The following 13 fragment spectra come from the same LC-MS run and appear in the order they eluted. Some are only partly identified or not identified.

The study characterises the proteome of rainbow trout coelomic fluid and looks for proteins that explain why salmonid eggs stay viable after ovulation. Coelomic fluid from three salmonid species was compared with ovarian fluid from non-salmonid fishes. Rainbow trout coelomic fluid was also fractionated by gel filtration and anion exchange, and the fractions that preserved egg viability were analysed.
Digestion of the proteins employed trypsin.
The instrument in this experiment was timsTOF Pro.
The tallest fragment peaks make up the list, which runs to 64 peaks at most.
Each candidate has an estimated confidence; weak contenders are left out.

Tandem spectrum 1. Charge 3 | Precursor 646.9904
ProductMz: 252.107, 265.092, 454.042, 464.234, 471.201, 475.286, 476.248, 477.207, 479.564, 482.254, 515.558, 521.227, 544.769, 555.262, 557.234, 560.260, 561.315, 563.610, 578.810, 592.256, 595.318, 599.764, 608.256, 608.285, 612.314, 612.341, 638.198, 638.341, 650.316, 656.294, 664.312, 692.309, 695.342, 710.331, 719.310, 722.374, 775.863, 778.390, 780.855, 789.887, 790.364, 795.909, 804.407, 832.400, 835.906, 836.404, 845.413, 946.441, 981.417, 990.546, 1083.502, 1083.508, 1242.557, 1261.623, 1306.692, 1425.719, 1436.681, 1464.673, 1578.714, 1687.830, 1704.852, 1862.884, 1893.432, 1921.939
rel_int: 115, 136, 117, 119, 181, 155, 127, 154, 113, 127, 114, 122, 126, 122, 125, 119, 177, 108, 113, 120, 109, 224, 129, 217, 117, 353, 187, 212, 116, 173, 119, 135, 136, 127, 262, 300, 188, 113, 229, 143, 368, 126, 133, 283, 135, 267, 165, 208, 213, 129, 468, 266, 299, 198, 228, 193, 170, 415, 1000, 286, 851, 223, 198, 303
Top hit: SFNFHSQTHQLHNITK 0.99
Formula: C86H127N27O25
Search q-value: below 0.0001
Ion assignments: 475.286: y4; 595.318: y5-NH3; 612.341: y5; 664.312: b11++; 722.374: y12++; 780.855: b13-H2O++; 795.909: y13++; 990.546: y8; 1306.692: y11; 1425.719: y12-H2O; 1436.681: a12; 1464.673: b12; 1578.714: b13; 1687.830: y14-NH3; 1704.852: y14

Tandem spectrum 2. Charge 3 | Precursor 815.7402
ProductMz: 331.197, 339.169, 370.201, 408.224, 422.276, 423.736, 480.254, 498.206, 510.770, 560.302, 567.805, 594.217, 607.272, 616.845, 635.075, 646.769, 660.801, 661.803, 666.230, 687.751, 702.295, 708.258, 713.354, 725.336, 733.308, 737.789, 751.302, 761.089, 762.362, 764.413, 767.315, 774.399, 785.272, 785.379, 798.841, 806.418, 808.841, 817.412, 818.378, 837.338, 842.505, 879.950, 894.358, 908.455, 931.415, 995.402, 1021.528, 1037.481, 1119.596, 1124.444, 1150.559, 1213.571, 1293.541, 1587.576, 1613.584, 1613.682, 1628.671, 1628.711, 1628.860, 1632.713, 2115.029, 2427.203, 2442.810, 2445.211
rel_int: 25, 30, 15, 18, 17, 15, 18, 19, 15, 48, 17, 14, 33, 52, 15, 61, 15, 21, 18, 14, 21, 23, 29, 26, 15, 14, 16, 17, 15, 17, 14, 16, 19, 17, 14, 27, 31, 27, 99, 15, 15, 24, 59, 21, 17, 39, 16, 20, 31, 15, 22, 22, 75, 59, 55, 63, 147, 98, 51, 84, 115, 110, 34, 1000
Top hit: SKRPSAYMVVLGTHTEGGNEPSK 0.90
Formula: C104H169N31O35S
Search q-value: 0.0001
Ion assignments: 331.197: y3; 510.770: b9++; 560.302: b10++; 607.272: y12++; 616.845: b11++; 713.354: y14++; 764.413: b14++; 806.418: b15-NH3++; 1119.596: b10; 1628.860: b15; 2115.029: b20; 2445.211: precursor

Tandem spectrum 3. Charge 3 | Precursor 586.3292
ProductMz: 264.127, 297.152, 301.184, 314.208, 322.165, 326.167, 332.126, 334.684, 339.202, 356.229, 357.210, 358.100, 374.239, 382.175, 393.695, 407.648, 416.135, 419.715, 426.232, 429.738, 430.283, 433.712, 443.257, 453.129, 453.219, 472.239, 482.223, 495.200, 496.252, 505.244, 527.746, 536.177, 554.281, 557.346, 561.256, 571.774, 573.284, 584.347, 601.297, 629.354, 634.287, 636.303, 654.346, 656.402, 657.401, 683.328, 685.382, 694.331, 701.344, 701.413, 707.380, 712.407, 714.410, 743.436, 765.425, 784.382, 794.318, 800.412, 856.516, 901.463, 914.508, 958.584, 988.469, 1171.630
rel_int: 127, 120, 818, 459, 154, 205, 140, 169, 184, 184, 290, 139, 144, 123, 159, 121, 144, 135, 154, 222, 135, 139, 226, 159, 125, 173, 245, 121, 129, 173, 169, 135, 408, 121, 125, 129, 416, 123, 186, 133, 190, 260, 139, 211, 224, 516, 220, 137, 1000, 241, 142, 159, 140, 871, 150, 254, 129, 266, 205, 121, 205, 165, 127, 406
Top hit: TDLKDQVTLSNLKPGK 0.99
Formula: C76H133N21O26
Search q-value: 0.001
Ion assignments: 301.184: y3; 314.208: internal VTL; 356.229: internal NLK; 357.210: internal DLK; 443.257: internal SNLK; 472.239: internal DLKD; 573.284: b5; 584.347: y11-NH3++; 656.402: y6; 683.328: b6-H2O; 701.344: b6; 714.410: y13++; 743.436: y7; 800.412: b7; 856.516: y8; 901.463: b8

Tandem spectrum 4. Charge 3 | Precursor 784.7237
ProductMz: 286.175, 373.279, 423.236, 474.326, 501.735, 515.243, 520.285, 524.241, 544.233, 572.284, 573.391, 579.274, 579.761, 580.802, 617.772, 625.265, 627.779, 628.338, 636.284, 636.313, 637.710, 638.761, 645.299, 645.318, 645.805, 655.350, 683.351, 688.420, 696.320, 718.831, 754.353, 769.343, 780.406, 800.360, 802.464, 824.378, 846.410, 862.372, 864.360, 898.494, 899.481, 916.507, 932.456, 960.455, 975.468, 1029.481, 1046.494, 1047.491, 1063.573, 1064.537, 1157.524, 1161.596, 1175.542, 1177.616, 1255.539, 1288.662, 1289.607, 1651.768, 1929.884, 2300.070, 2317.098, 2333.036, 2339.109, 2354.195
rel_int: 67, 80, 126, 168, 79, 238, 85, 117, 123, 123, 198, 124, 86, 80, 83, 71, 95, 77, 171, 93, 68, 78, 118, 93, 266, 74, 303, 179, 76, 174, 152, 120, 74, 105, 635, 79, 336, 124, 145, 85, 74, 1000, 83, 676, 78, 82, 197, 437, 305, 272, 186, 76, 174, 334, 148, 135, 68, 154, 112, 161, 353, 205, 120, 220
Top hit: AITHPYYNSQNFNNDVTLLK 0.99
Formula: C106H158N28O33
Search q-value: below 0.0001
Ion assignments: 286.175: b3; 373.279: y3; 423.236: b4; 474.326: y4; 515.243: b9-H2O++; 520.285: b5; 524.241: b9++; 573.391: y5; 579.274: b10-H2O++; 579.761: b10-NH3++; 580.802: y10-NH3++; 636.284: b11-H2O++; 645.299: b11++; 655.350: a6; 683.351: b6; 688.420: y6; 718.831: b12++; 802.464: y7; 846.410: b7; 898.494: y8-H2O; 899.481: y8-NH3; 916.507: y8; 932.456: a8; 960.455: b8; 1029.481: b9-H2O; 1047.491: b9; 1063.573: y9; 1157.524: b10-H2O; 1175.542: b10; 1177.616: y10

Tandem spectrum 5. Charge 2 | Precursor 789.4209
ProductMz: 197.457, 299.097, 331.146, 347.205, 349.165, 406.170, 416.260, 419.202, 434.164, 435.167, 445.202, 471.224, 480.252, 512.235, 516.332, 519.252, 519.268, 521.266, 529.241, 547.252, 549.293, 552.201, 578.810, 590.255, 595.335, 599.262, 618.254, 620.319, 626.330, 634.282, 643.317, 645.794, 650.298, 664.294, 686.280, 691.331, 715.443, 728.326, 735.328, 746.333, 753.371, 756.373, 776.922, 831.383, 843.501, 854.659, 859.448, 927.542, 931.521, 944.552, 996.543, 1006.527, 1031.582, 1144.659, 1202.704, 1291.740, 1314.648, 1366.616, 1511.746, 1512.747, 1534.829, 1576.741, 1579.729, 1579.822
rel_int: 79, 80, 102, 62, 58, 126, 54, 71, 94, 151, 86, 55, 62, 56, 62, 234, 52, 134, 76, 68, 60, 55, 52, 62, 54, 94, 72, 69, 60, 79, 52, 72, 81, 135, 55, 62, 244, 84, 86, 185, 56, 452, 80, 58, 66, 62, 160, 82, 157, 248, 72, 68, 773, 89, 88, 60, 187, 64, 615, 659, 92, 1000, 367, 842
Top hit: GDGFGISTQTVVVAAR 0.90
Formula: C68H112N20O23
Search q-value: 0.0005
Ion assignments: 406.170: a5; 416.260: y4; 434.164: b5; 519.252: a6; 529.241: b6-H2O; 547.252: b6; 634.282: b7; 715.443: y7; 735.328: b8; 843.501: y8; 944.552: y9; 1031.582: y10; 1144.659: y11

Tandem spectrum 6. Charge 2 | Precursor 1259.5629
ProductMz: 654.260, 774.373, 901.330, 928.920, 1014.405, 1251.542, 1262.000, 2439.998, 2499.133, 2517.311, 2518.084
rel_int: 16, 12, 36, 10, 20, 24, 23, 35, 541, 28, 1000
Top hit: VSC[Carbamidomethyl]GLSGITAAQC[Carbamidomethyl]QAISC[Carbamidomethyl]C[Carbamidomethyl]FDGR 0.60 / other 0.40
Ion assignments: 654.260: y5; 774.373: b8; 901.330: y7; 1014.405: y8; 2518.084: precursor

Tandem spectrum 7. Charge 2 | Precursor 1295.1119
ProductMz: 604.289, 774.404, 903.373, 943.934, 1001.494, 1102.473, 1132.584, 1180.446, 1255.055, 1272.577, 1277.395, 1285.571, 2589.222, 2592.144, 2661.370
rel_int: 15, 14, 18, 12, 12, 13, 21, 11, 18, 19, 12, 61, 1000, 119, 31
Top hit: LEFVDVATGSLGQGLGAAC[Carbamidomethyl]GM[Oxidation]AYTGK 0.90
Formula: C111H177N29O38S2
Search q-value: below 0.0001
Ion assignments: 604.289: b5; 774.404: b7; 903.373: y8; 943.934: y20++; 1001.494: b10-H2O; 1102.473: y11; 1132.584: b11; 1272.577: y13; 2589.222: precursor

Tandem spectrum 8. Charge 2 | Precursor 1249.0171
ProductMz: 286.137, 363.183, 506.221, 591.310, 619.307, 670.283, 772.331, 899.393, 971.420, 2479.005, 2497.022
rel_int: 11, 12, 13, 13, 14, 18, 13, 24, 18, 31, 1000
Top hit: GYGEVLTTC[Carbamidomethyl]C[Carbamidomethyl]GEAEAQTC[Carbamidomethyl]FDTK 0.60 / other 0.40
Ion assignments: 363.183: y3; 506.221: b5; 591.310: a6; 619.307: b6; 670.283: y5; 899.393: y7; 2497.022: precursor

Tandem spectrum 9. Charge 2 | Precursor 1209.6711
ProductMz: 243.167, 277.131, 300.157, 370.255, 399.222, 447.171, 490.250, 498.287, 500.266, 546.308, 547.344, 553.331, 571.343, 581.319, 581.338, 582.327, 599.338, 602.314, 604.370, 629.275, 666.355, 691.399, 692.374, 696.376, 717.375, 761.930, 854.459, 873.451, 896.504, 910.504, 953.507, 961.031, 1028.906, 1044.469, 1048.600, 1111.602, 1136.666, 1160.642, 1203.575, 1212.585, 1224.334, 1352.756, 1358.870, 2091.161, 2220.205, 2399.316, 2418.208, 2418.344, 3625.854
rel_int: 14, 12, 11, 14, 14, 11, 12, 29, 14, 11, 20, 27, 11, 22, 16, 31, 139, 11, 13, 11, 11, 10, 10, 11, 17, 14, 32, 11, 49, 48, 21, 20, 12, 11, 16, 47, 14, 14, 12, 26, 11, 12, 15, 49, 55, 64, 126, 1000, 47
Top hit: VVEGLTPTVGLQLSGLYSGSSLLK 0.90
Formula: C109H184N26O35
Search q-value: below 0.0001
Ion assignments: 243.167: y2-NH3; 300.157: internal EGL; 399.222: internal VEGL; 498.287: b5; 547.344: y5; 571.343: a6; 581.338: b6-H2O; 599.338: b6; 604.370: y6; 691.399: y7; 761.930: y15++; 854.459: y8; 896.504: b9; 910.504: y18++; 961.031: y19++; 1048.600: b11-H2O; 1111.602: y11; 1352.756: y13; 2091.161: y21; 2220.205: y22; 2418.344: precursor

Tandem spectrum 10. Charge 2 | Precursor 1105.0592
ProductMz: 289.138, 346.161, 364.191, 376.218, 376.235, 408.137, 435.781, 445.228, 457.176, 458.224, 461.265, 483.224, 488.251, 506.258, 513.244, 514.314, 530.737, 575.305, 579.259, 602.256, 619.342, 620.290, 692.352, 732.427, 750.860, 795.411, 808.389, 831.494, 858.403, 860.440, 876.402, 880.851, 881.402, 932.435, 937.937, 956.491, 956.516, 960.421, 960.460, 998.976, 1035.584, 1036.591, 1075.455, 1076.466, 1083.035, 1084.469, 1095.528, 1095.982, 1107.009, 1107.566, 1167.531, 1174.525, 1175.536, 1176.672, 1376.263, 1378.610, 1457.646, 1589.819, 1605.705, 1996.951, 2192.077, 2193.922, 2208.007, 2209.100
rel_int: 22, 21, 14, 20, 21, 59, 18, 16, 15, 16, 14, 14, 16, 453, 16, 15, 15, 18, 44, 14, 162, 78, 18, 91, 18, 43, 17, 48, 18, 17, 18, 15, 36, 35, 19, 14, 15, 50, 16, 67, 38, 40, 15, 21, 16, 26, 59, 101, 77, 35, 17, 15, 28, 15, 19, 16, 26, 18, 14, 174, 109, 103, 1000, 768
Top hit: IVYEDPDQDVGFVLLPDFK 0.99
Formula: C104H153N21O32
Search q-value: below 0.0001
Ion assignments: 376.218: b3; 408.137: internal YED; 488.251: y4-H2O; 506.258: y4; 619.342: y5; 620.290: b5; 732.427: y6; 795.411: y14++; 831.494: y7; 932.435: a8; 960.421: b8; 998.976: y17++; 1035.584: y9; 1036.591: y9 iso1; 1075.455: b9; 1174.525: b10; 1378.610: b12; 1589.819: y14; 1996.951: y17; 2209.100: precursor

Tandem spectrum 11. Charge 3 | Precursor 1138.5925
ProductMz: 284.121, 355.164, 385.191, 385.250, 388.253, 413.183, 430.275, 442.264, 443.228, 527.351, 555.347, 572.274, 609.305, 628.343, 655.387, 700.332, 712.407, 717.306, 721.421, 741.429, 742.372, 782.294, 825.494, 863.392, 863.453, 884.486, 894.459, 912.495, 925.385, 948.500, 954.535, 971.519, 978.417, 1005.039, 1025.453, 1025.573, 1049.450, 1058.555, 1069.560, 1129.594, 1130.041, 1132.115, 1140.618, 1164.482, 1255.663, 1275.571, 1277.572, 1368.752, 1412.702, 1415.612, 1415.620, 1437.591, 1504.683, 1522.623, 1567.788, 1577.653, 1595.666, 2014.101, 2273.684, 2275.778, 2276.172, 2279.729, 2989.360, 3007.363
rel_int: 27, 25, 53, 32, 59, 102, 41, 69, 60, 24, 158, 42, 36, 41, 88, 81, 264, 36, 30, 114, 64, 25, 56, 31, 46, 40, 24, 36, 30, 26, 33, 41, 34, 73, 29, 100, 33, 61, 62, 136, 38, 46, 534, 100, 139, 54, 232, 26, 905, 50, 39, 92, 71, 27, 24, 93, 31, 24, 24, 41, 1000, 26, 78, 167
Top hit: M[Oxidation]VDWTDAERSAILGLWGKISVDEIGPQALAR 0.90
Formula: C151H241N41O47S
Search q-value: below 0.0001
Ion assignments: 430.275: y4; 655.387: y6; 712.407: y7; 825.494: y8; 954.535: y9; 1069.560: y10; 1255.663: y12; 1368.752: y13

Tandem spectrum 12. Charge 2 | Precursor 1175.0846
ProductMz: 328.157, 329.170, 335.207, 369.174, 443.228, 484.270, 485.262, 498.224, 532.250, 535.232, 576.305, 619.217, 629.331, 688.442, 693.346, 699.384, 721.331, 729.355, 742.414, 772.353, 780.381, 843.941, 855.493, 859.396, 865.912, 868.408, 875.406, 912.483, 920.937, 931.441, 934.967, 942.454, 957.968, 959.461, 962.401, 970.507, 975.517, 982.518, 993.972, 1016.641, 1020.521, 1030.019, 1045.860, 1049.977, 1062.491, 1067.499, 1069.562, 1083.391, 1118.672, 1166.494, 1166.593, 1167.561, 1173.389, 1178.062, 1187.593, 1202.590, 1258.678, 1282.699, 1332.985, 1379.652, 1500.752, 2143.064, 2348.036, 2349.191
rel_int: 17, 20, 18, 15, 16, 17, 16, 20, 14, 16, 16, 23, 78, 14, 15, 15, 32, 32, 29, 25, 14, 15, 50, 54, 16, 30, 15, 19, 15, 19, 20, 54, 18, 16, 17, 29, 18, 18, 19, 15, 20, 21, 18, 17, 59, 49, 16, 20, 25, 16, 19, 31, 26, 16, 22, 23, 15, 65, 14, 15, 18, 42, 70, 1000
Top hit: DPVGLFLLDNVVAQFSVDESGK 0.90
Formula: C106H165N25O35
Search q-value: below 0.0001
Ion assignments: 369.174: b4; 535.232: y5; 629.331: b6; 721.331: y7; 742.414: b7; 855.493: b8; 868.408: y8; 970.507: b9; 982.518: y18-NH3++; 1067.499: y10; 1166.593: precursor-NH3++; 1282.699: b12; 2349.191: precursor

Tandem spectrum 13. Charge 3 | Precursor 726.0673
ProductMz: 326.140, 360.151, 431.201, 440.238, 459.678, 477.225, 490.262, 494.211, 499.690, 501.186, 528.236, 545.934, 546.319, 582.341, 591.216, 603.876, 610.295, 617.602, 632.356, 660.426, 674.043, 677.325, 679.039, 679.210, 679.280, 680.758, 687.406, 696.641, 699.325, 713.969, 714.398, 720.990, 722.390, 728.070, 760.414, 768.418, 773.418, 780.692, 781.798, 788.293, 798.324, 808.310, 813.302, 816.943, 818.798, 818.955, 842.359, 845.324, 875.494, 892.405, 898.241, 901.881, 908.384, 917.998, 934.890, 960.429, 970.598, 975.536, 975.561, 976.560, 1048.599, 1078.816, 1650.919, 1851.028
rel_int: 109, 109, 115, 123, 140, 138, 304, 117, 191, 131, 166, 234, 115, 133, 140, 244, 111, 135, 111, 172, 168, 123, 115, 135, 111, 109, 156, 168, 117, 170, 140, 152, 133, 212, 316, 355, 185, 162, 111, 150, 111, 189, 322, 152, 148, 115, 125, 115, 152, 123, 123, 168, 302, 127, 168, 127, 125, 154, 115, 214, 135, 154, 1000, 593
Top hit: EPVTVLQSHTNVALNVEVVK 0.90
Formula: C96H162N26O31
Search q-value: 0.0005
Ion assignments: 687.406: y6; 760.414: y14-H2O++; 816.943: y15-H2O++; 875.494: y16++; 970.598: y9; 975.561: y18++; 1650.919: y15; 1851.028: y17